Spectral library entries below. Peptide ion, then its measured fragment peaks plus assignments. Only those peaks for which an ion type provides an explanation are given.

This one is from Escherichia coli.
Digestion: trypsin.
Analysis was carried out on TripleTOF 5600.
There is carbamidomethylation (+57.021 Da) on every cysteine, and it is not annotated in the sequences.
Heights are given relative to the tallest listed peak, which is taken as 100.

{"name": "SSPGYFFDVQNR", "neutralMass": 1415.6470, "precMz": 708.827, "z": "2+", "mz": [120.0807, 136.0767, 158.0918, 175.1175, 272.1298, 289.1655, 311.1342, 417.2242, 516.2927, 631.3271, 778.3854, 925.4613, 1145.5529], "i": [52, 100, 24, 52, 25, 24, 29, 37, 96, 100, 29, 62, 57], "ion": ["immonium F", "immonium Y", "y1-NH3", "y1", "b3", "y2", "b4-H2O", "y3", "y4", "y5", "y6", "y7", "y9"]}
Estimated confidence: 99%